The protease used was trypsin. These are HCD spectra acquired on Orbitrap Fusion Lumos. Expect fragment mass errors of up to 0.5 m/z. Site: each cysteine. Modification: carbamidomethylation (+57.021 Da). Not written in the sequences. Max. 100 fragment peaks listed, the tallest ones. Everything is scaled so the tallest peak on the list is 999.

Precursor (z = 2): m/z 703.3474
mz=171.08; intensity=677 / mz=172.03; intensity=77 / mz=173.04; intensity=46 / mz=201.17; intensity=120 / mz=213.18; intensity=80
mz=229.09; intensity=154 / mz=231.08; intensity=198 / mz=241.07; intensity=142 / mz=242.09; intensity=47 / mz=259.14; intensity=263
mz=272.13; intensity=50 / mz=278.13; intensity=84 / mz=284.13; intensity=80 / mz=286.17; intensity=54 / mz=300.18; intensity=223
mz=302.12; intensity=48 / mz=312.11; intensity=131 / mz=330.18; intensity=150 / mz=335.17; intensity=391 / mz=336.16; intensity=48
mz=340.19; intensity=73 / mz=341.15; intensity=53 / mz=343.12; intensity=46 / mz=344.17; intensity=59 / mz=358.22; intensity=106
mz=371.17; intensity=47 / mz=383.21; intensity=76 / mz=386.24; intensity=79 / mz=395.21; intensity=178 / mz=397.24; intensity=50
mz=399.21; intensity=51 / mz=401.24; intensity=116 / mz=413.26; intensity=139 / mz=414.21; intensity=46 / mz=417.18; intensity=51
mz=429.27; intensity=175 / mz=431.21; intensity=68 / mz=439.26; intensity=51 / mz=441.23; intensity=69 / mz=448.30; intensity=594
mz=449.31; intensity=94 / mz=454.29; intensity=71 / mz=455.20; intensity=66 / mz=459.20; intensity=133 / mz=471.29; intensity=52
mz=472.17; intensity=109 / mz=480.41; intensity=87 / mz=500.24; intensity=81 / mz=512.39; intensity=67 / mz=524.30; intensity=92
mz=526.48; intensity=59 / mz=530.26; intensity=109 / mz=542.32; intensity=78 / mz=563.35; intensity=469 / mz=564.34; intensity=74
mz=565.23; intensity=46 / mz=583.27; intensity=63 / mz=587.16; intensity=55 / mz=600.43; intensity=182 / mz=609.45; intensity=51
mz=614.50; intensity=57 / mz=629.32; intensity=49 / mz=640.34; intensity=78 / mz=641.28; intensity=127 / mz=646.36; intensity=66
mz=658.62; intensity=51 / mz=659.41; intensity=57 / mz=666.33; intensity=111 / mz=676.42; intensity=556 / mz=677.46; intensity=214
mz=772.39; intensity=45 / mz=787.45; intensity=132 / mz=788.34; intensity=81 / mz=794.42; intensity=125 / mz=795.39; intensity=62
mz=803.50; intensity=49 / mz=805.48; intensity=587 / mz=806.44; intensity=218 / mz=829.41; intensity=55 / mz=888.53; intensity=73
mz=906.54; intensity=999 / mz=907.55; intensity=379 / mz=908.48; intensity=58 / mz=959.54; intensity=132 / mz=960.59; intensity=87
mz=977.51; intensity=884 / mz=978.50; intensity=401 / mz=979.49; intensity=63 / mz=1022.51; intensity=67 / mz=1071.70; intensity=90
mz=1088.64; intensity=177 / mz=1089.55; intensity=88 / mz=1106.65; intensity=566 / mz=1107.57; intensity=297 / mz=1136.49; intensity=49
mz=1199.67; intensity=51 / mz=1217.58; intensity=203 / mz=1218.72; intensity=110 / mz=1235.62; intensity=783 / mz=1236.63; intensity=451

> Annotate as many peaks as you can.
y2 278.13, y3 335.17, y4 448.30, y5 563.35, y6 676.42, y7 805.48, y8 906.54, y9 977.51, y10 1106.65, y11 1235.62, b2 171.08, b3 300.18, b4 429.27, b5 500.24, b10 1071.70, y4-NH3 431.21, y6-NH3 659.41, y7-H2O 787.45, y8-H2O 888.53, y9-H2O 959.54, y9-H2O(2+) 480.41, y11-H2O 1217.58, b6-H2O 583.27, a3 272.13, a4 401.24, y4 M+1 449.31, y5 M+1 564.34, y6 M+1 677.46, y7-H2O M+1 788.34, y7 M+1 806.44, y8 M+1 907.55, y9-H2O M+1 960.59, y9 M+1 978.50, y10 M+1 1107.57, y11-H2O M+1 1218.72, y11 M+1 1236.63

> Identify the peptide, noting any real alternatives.
#1 AVEEATELDLGMK | almost certain, 99%

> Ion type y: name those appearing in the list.
y2, y3, y4, y5, y6, y7, y8, y9, y10 and y11.